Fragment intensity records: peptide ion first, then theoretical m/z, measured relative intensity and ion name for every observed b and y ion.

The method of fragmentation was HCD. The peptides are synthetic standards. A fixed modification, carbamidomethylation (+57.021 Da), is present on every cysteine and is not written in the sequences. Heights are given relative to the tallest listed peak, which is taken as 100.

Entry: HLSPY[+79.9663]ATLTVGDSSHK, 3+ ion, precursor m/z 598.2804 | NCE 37
147.113, 12 = y1
251.150, 29 = b2
284.172, 27 = y2
338.182, 25 = b3
339.636, 7 = b5++
365.180, 5 = y7++
371.204, 11 = y3
375.155, 3 = b6++
425.678, 13 = b7++
435.235, 8 = b4
458.236, 30 = y4
472.246, 2 = y9++
532.744, 6 = b9++
573.263, 12 = y5
630.284, 100 = y6
678.265, 28 = b5
728.329, 3 = y13++
729.353, 51 = y7
749.302, 29 = b6
830.400, 61 = y8
850.349, 32 = b7
943.484, 8 = y9
963.434, 12 = b8
1044.532, 4 = y10
1064.481, 4 = b9

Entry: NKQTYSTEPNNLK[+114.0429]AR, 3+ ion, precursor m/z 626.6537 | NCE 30
175.119, 6 = y1
243.145, 9 = b2
246.156, 15 = y2
361.677, 1 = b6++
371.204, 7 = b3
463.762, 100 = y7++
472.251, 9 = b4
488.294, 36 = y3
601.378, 20 = y4
622.323, 2 = y10++
635.315, 12 = b5
715.421, 26 = y5
722.347, 7 = b6
823.394, 10 = b7
829.464, 19 = y6
926.517, 82 = y7
952.437, 23 = b8
1055.559, 6 = y8
1243.639, 2 = y10

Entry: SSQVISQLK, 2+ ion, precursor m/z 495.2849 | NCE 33
147.113, 26 = y1
175.071, 17 = b2
260.197, 26 = y2
294.689, 5 = y5++
303.130, 21 = b3
388.255, 10 = y3
402.198, 12 = b4
475.287, 87 = y4
515.282, 2 = b5
588.372, 100 = y5
687.440, 75 = y6
730.373, 1 = b7
815.499, 14 = y7
902.531, 1 = y8

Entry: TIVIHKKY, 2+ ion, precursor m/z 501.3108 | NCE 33
182.081, 19 = y1
215.139, 100 = b2
288.169, 8 = y4++
310.176, 22 = y2
314.207, 29 = b3
344.711, 9 = y5++
394.245, 50 = y6++
410.774, 9 = b7++
427.292, 3 = b4
438.271, 35 = y3
450.787, 11 = y7++
564.350, 3 = b5
575.330, 57 = y4
688.414, 42 = y5
692.445, 5 = b6
787.482, 96 = y6
900.567, 4 = y7

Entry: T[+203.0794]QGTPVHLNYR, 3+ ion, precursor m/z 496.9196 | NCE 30
175.119, 4 = y1
338.182, 4 = y2
351.688, 14 = y5++
401.222, 2 = y6++
449.748, 39 = y7++
452.225, 13 = y3
500.272, 8 = y8++
528.783, 15 = y9++
565.309, 18 = y4
592.812, 4 = y10++
702.368, 30 = y5
801.437, 6 = y6
898.489, 100 = y7
999.537, 6 = y8
1056.558, 49 = y9

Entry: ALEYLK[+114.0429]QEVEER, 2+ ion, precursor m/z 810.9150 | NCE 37
175.119, 30 = y1
185.128, 71 = b2
304.162, 39 = y2
314.171, 46 = b3
433.204, 23 = y3
477.234, 11 = b4
516.259, 10 = y7++
532.273, 28 = y4
572.801, 3 = y8++
590.318, 2 = b5
654.333, 2 = y9++
661.315, 39 = y5
789.374, 83 = y6
1031.512, 100 = y7
1144.596, 55 = y8
1307.659, 40 = y9
1436.702, 20 = y10

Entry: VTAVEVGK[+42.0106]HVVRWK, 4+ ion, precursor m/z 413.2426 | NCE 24
147.113, 1 = y1
201.123, 14 = b2
272.160, 5 = b3
333.192, 2 = y2
351.210, 2 = y8+++
371.229, 2 = b4
384.233, 3 = y9+++
412.748, 7 = y6++
460.270, 10 = y11+++
482.267, 1 = b9++
483.949, 6 = y12+++
489.293, 3 = y3
497.801, 3 = y7++
500.271, 3 = b5
517.632, 9 = y13+++
526.312, 36 = y8++
575.846, 41 = y9++
588.362, 4 = y4
640.367, 100 = y10++
687.430, 3 = y5
689.901, 69 = y11++
725.420, 12 = y12++
824.489, 5 = y6
1051.616, 1 = y8

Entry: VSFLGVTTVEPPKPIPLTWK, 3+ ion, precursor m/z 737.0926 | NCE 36
147.113, 15 = y1
187.108, 25 = b2
333.192, 27 = y2
334.176, 10 = b3
434.240, 17 = y3
504.282, 6 = b5
540.334, 5 = y9++
588.861, 53 = y10++
644.377, 76 = y5
753.440, 5 = y13++
803.964, 12 = y14++
854.513, 45 = y7
882.009, 8 = y16++
938.551, 5 = y17++
982.608, 8 = y8
1079.661, 19 = y9
1176.714, 100 = y10
1305.757, 12 = y11
1404.825, 7 = y12
1505.873, 4 = y13
1606.920, 3 = y14